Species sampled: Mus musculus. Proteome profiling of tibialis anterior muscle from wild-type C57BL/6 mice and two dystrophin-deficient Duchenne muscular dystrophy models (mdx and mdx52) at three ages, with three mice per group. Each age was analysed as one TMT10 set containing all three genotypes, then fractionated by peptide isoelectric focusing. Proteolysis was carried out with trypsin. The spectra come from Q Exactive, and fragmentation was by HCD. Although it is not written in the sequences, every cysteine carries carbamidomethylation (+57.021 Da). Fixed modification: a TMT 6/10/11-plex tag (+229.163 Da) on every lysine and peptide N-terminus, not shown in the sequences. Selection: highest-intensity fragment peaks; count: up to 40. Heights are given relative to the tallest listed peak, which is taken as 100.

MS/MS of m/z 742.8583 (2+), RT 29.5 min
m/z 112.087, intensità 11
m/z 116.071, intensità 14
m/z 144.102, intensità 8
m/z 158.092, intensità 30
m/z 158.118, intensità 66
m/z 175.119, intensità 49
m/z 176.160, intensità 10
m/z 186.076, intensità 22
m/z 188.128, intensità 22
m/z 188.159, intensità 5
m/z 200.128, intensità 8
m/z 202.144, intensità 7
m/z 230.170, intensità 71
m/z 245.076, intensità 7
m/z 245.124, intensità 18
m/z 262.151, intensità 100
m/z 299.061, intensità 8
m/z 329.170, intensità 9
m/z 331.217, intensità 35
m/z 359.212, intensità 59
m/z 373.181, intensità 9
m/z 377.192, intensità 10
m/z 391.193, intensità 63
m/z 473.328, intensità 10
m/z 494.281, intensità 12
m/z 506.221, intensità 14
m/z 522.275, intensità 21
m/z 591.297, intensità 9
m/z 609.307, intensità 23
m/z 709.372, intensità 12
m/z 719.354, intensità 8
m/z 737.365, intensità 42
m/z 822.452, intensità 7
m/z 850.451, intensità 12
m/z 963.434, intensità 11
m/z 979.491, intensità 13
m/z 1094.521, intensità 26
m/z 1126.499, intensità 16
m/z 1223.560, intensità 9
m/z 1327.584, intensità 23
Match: EYSQLEN[+0.9840]ESR
ID confidence: confident, 99%
Mods: deamidation on N7
Calculated mass: 1483.6994 Da
Error: +1.8 ppm
Intensity explained: 76%
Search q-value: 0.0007
Taxon: Mus musculus
Observed mass: 1483.702 Da
Order not shown by the fragments: none
Ion assignments:
175.119,y1
262.151,y2
391.193,y3
506.221,y4
963.434,y8
1126.499,y9
359.212,b1
522.275,b2
609.307,b3
737.365,b4
850.451,b5
979.491,b6
1094.521,b7
1223.560,b8
158.092,y1-NH3
245.124,y2-NH3
373.181,y3-H2O
591.297,b3-H2O
719.354,b4-H2O
331.217,a1
494.281,a2
709.372,a4
822.452,a5
245.076,internal EN[+0.9840]
112.087,imm R-NH3
230.170,intact tag